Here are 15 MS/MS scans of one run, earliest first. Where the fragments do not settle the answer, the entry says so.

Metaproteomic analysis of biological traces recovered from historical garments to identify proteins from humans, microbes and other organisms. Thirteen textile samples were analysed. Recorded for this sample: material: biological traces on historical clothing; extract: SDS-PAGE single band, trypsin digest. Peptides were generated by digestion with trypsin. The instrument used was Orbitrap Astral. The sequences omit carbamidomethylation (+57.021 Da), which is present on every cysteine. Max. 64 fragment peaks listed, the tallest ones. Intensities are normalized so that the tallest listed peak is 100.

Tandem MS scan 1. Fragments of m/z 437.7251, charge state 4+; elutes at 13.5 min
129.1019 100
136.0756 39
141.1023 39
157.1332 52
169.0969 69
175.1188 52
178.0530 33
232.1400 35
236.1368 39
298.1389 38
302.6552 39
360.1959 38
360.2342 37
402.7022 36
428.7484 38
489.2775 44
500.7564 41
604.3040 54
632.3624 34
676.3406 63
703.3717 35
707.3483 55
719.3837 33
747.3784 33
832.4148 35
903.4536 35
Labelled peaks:
175.1188  y1
232.1400  y2
360.2342  y3
489.2775  y4
604.3040  y5
302.6552  y5^2
703.3717  y6
832.4148  y7
903.4536  y8
500.7564  y9^2
676.3406  b6
747.3784  b7
236.1368  y4-H2O^2
719.3837  a7
141.1023  int(AP-CO)
169.0969  int(AP)
298.1389  int(PAE)
136.0756  immonium Y
Possible peptides:
1. LYRADGAPAEVDEKGR as its M+1 isotope, secure, 99%

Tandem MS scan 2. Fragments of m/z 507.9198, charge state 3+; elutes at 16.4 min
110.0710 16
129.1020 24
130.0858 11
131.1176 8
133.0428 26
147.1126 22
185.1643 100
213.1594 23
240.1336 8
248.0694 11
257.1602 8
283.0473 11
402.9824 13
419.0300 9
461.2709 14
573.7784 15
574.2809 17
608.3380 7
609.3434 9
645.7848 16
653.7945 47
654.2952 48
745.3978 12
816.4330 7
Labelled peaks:
147.1126  y1
461.2709  y4
608.3380  y5
745.3978  y6
816.4330  y7
573.7784  y10^2
653.7945  y11^2
213.1594  b2
129.1020  y1-H2O
130.0858  y1-NH3
257.1602  y2-H2O
185.1643  a2
248.0694  int(CS)
110.0710  immonium H
133.0428  immonium C(cam)
574.2809  y10^2 iso1
609.3434  y5 iso1
654.2952  y11^2 iso1
Possible peptides:
1. VICSENAHFSVQK as its M+3 isotope, secure, 99%

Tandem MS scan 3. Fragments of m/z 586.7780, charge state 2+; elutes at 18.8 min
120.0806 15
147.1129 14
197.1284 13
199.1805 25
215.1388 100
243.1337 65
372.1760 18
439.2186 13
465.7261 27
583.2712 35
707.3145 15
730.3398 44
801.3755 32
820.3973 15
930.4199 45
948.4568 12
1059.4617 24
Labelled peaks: no ion series assigned
Possible peptides: none found

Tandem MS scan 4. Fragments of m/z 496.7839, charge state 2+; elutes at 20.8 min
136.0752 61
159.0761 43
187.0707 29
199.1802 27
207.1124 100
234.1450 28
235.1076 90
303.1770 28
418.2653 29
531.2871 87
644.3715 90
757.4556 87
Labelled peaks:
303.1770  y2
531.2871  y4
644.3715  y5
757.4556  y6
235.1076  b2
207.1124  a2
136.0752  immonium Y
Possible peptides:
1. AYLIVEQR as its M+1 isotope, secure, 99%

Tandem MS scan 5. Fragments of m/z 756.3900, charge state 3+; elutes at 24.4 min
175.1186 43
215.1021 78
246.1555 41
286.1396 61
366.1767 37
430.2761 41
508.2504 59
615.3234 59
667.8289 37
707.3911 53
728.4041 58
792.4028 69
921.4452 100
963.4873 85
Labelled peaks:
175.1186  y1
246.1555  y2
430.2761  y4
792.4028  y7
921.4452  y8
508.2504  b5
963.4873  b10
728.4041  y7-CH4SO
215.1021  int(VD)
286.1396  int(EVG)
Possible peptides:
1. GVDHVIEVGGPATLEQSM(ox)IAAR as its M+1 isotope, probable, 90%

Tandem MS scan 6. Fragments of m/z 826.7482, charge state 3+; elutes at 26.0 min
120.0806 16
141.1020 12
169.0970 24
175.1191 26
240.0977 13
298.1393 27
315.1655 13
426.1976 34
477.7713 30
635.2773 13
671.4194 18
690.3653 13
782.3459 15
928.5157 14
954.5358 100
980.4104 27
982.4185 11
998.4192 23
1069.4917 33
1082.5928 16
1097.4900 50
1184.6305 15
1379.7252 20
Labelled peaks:
175.1191  y1
671.4194  y6
954.5358  y9
477.7713  y9^2
1082.5928  y10
1379.7252  y13
690.3653  y13^2
635.2773  b5
782.3459  b6
998.4192  b8
1097.4900  b9
980.4104  b8-H2O
1069.4917  a9
141.1020  int(PA-CO)
169.0970  int(PA)
298.1393  int(PAE)
426.1976  int(PAEQ)
120.0806  immonium F
Possible peptides:
1. RDDFTFESVPAEQPGEGQVLVR as its M+2 isotope, uncertain, 50%
2. REDFSFESVPAEQPGEGQVLVR as its M+2 isotope, uncertain, 40%

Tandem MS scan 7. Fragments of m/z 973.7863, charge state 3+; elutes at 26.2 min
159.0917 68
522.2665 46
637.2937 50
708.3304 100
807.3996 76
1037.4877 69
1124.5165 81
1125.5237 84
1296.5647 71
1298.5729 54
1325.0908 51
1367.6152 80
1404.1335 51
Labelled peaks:
522.2665  y4
637.2937  y5
708.3304  y6
807.3996  y7
1037.4877  y9
1124.5165  y10
1296.5647  y12
1367.6152  y13
1325.0908  y25^2
159.0917  immonium W
1125.5237  y10 iso1
Possible peptides:
1. IGVGTSSGQYKWESAAGDSTEVADEFAR as its M+1 isotope, probable, 90%

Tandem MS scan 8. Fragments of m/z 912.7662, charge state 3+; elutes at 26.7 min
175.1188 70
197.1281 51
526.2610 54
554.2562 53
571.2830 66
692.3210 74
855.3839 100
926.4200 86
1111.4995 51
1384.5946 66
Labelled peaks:
175.1188  y1
692.3210  y6
855.3839  y7
926.4200  y8
1111.4995  y10
1384.5946  y13
571.2830  b6
554.2562  b6-NH3
197.1281  int(PV)
Possible peptides:
1. ASNQGIPVILDDQSDAGQAYSDTVDR as its M+1 isotope, probable, 90%

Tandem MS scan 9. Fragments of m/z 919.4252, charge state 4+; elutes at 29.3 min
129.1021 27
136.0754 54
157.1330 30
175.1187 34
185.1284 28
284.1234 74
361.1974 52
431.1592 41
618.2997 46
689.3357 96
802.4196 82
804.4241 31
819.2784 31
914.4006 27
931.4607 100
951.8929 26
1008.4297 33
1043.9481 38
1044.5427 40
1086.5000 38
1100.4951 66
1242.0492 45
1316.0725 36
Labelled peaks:
175.1187  y1
361.1974  y2
618.2997  y4
689.3357  y5
802.4196  y6
931.4607  y7
1044.5427  y8
185.1284  b2
1043.9481  b17^2
1100.4951  b18^2
1242.0492  b21^2
157.1330  a2
284.1234  int(PAD)
431.1592  int(PADM(ox))
136.0754  immonium Y
Possible peptides:
1. AIYWNDDDKGTTYREEEIPADM(ox)LELAQEWR as its M+1 isotope, probable, 90%

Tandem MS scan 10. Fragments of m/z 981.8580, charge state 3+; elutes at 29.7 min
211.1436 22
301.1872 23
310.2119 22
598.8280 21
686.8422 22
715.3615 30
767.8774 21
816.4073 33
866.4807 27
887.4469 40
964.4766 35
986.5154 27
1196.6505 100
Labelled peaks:
715.3615  y6
816.4073  y7
887.4469  y8
986.5154  y9
1196.6505  y11
598.8280  y11^2
767.8774  b13^2
211.1436  int(PL)
310.2119  int(LVP)
Possible peptides:
1. FINTM(ox)TQKPTVEQLVPLVATPDQDLK as its M+1 isotope, uncertain, 55%

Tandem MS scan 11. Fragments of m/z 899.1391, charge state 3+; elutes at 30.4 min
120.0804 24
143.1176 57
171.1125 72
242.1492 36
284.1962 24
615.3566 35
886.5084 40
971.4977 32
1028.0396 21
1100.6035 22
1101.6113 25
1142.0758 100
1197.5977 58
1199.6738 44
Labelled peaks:
615.3566  y5
886.5084  y8
1100.6035  y10
1199.6738  y11
1142.0758  y21^2
171.1125  b2
284.1962  b3
1197.5977  y22-NH3^2
143.1176  a2
242.1492  int(LQ)
1101.6113  y10 iso1
Possible peptides:
1. GLLQGGDINQYQHAVDVSALLQQAR as its M+1 isotope, probable, 90%

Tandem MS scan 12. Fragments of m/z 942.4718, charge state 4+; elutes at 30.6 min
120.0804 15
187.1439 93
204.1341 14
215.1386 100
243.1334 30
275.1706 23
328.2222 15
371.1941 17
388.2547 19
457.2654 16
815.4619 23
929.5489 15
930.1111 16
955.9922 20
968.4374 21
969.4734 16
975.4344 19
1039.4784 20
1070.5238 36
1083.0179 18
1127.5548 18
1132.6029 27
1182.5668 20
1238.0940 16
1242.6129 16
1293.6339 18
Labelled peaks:
204.1341  y2
275.1706  y3
388.2547  y4
815.4619  y8
1132.6029  y11
215.1386  b2
328.2222  b3
457.2654  b4
1070.5238  b9
187.1439  a2
243.1334  int(IE)
371.1941  int(IEQ)
120.0804  immonium F
Possible peptides:
1. TLIEQCDIPVFHDDQHGTAIVTAAGM(ox)INALEIAGK as its M+2 isotope, probable, 85%

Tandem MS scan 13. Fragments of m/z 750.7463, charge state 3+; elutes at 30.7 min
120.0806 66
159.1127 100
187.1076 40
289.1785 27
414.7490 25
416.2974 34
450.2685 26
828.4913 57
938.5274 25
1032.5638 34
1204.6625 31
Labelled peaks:
416.2974  y3
828.4913  y7
414.7490  y7^2
450.2685  y8^2
1204.6625  y11
187.1076  b2
159.1127  a2
120.0806  immonium F
Possible peptides:
1. SVTSPM(ox)SLIITGFAPVTDIRK as its M+1 isotope, probable, 85%

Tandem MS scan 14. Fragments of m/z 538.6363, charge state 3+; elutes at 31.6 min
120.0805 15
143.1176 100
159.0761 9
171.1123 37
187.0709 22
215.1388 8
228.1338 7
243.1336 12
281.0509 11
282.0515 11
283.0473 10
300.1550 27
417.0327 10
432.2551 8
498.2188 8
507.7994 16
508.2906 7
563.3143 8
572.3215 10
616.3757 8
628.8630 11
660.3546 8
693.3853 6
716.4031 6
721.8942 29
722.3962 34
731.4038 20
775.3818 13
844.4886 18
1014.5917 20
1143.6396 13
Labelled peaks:
432.2551  y3
616.3757  y5
731.4038  y6
844.4886  y7
1014.5917  y9
507.7994  y9^2
1143.6396  y10
572.3215  y10^2
628.8630  y11^2
693.3853  y12^2
721.8942  y13^2
171.1123  b2
228.1338  b3
563.3143  y10-H2O^2
143.1176  a2
159.0761  int(GE-CO)
187.0709  int(GE)
215.1388  int(EL-CO)
243.1336  int(EL)
300.1550  int(GEL)
722.3962  y13^2 iso1
Possible peptides:
1. AVGELEGLLDALKER as its M+1 isotope, secure, 99%

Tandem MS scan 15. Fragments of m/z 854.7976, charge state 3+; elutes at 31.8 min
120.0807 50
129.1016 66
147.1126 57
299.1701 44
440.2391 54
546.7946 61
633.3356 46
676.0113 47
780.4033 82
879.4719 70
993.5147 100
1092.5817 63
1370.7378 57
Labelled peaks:
147.1126  y1
1370.7378  y12
633.3356  b5
780.4033  b6
879.4719  b7
440.2391  b7^2
993.5147  b8
1092.5817  b9
546.7946  b9^2
129.1016  y1-H2O
120.0807  b2-NH3^2
299.1701  int(ANL)
Possible peptides:
1. RVVYDFVNVVNEEANLQQALIK as its M+1 isotope, probable, 90%